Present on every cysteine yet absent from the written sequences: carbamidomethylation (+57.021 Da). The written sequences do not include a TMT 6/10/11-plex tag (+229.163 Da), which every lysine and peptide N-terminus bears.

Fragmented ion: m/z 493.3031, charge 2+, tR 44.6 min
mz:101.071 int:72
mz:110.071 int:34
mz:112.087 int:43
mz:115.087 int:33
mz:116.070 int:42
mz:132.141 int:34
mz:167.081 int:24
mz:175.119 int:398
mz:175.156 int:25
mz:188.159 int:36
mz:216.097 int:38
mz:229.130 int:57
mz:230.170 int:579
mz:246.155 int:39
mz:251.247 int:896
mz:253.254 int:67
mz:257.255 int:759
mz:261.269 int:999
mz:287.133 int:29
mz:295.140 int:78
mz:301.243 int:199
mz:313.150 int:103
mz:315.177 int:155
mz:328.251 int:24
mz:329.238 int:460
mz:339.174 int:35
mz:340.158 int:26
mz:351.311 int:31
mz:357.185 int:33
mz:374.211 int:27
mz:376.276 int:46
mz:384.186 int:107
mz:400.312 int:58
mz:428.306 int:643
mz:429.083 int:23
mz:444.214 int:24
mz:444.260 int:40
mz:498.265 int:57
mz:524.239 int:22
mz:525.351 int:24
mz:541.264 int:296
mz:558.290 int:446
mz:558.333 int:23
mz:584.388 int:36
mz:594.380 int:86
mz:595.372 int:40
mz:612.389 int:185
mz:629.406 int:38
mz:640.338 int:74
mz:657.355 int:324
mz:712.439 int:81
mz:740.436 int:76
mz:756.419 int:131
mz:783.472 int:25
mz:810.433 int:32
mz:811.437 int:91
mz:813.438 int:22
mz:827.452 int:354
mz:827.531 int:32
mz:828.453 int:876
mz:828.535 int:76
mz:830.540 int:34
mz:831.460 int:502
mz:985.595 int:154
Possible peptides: {"VVPSQAR": "99%"}
Calculated monoisotopic mass: 984.5919 Da; Mass error: -0.3 ppm; Intensity explained: 44%; Neutral mass: 984.592 Da; Order not shown by the fragments: none
Fragment assignments: 101.071 imm. Q, 112.087 imm. R-NH3, 175.119 y1, 229.130 y2-NH3, 230.170 tag ion, 246.155 y2, 287.133 SQA internal, 295.140 PSQ-H2O internal, 301.243 a1, 313.150 PSQ internal, 329.238 b1, 357.185 y3-NH3, 374.211 y3, 384.186 PSQA internal, 400.312 a2, 428.306 b2, 444.214 y4-NH3, 525.351 b3, 541.264 y5-NH3, 558.290 y5, 594.380 b4-H2O, 612.389 b4, 640.338 y6-NH3, 657.355 y6, 740.436 b5, 985.595 parent

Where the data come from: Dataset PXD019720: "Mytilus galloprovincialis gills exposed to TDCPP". The specimen is from Mytilus galloprovincialis. Sample details: run type: fraction series; material: gills; mixed conditions: control, solvent control (acetone) and TDCPP 10 µg/L at 7 and 28 days; extract: high pH reversed-phase peptide fraction; fraction: fraction 5. The peptides result from digestion with trypsin. The measurements were made on LTQ Orbitrap Elite.